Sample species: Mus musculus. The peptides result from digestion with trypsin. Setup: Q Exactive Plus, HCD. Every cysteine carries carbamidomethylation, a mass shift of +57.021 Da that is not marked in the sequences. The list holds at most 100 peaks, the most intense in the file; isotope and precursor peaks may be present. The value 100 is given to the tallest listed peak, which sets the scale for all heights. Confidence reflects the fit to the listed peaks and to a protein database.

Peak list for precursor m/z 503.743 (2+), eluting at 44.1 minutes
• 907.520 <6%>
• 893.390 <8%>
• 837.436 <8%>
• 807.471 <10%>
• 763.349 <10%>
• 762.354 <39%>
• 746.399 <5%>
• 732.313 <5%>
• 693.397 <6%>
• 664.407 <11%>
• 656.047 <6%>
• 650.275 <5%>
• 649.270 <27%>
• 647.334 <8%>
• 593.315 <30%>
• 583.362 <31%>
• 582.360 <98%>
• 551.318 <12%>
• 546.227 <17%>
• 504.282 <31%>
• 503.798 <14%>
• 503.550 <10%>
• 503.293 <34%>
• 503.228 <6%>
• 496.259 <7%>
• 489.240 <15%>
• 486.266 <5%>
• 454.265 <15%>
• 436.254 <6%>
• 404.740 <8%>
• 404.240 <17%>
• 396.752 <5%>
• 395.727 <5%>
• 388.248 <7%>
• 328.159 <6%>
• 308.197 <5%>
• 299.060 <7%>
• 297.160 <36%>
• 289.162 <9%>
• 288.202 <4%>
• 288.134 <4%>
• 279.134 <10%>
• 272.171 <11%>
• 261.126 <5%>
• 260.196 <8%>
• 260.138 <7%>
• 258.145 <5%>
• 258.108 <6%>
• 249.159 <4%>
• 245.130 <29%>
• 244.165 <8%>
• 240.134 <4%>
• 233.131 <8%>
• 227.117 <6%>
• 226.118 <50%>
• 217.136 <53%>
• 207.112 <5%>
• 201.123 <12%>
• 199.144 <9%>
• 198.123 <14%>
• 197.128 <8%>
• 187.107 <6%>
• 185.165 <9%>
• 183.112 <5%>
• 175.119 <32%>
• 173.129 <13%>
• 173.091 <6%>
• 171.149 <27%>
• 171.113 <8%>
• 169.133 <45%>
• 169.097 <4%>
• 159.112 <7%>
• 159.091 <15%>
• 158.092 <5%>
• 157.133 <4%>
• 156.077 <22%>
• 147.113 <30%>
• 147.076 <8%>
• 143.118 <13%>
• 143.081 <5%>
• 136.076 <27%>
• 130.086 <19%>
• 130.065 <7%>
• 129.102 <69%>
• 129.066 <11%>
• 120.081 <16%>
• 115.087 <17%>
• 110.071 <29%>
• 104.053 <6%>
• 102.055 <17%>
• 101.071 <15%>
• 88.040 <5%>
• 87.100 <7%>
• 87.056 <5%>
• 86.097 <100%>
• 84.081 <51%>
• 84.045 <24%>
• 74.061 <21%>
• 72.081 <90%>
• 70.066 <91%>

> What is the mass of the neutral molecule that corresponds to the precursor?
1005.471 Da = 2 × (m/z − 1.00728).

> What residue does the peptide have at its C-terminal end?
The residue is arginine (R).

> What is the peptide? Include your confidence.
{"LMLCAENR": "99%"}

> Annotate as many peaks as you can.
mz,ion
84.05,Imm-E-H2O
86.10,Imm-L/I
87.06,Imm-N
87.10,Imm-L/I 13C
102.06,Imm-E
104.05,Imm-M
158.09,y1-NH3
175.12,y1
217.14,a2
227.12,b2-H2O
245.13,b2
289.16,y2
489.24,y4
649.27,y5
650.28,y5 13C
762.35,y6
893.39,y7

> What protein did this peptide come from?
Diacylglycerol kinase eta (Dgkh, D3YXJ0), residues 133 to 140.

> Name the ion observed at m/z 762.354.
Peak m/z 762.354 -> y6: the last 6 residues (LCAENR), charge 1+.

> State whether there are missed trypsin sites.
None were missed.